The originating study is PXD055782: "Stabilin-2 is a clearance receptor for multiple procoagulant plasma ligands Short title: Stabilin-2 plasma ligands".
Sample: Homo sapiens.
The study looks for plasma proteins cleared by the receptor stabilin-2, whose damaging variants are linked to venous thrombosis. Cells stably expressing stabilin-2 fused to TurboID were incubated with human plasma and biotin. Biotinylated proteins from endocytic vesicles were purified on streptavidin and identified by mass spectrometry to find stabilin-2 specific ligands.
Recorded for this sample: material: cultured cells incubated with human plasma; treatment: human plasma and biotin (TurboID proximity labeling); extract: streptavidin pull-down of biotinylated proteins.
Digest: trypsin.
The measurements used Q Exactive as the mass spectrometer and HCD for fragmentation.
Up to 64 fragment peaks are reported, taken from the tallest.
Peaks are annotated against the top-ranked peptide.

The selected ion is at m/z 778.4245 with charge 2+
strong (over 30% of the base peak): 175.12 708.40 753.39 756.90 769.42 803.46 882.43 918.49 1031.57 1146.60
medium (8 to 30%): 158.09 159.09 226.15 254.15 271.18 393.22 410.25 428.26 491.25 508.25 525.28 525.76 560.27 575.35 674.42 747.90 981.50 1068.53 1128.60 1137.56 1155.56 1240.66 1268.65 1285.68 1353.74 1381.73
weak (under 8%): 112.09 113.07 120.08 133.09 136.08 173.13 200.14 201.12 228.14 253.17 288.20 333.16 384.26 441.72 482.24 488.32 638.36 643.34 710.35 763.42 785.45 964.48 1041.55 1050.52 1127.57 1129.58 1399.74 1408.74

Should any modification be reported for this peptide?
Yes, it is modified: an acetaldehyde adduct on the N-terminus.

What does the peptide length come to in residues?
Residues: 13.

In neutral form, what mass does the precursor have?
Take the m/z, subtract 1.00728, multiply what remains by 2, and you get 1554.834 Da.

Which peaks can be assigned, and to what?
175.12 [y1 +R] | 288.20 [y2 +L] | 488.32 [y4 +SL] | 575.35 [y5 +S] | 674.42 [y6 +V] | 803.46 [y7 +E] | 918.49 [y8 +D] | 1031.57 [y9 +I] | 1146.60 [y10 +D] | 708.40 [y12^2 +LR] | 254.15 [b2 +(+26.02)-NL] | 410.25 [b3 +R] | 525.28 [b4 +D] | 638.36 [b5 +I] | 753.39 [b6 +D] | 882.43 [b7 +E] | 441.72 [b7^2] | 981.50 [b8 +V] | 491.25 [b8^2] | 1068.53 [b9 +S] | 1155.56 [b10 +S] | 1268.65 [b11 +L] | 1381.73 [b12 +L] | 158.09 [y1-NH3] | 271.18 [y2-NH3] | 384.26 [y3-NH3] | 785.45 [y7-H2O] | 1128.60 [y10-H2O] | 1129.58 [y10-NH3] | 1285.68 [y11-NH3] | 643.34 [y11-NH3^2] | 393.22 [b3-NH3] | 508.25 [b4-NH3] | 964.48 [b8-NH3] | 1050.52 [b9-H2O] | 525.76 [b9-H2O^2] | 1137.56 [b10-H2O] | 113.07 [a1] | 226.15 [a2] | 1127.57 [a10] | 1353.74 [a12] | 769.42 [parent-H2O^2] | 173.13 [int. SL-CO] | 201.12 [int. SL] | 112.09 [Imm-R-NH3]

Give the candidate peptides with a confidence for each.
1. (+26.02)-NLRDIDEVSSLLR (85%)

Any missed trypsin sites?
Yes; the enzyme missed 1, after R3.

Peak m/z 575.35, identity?
The peak at m/z 575.35 is the ion y5, which here means the last 5 residues (SSLLR), charge 1+.

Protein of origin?
T-complex protein 1 subunit theta (CCT8, P50990), residues 153 to 165.

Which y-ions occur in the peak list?
y1, y2, y4, y5, y6, y7, y8, y9, y10 and y12.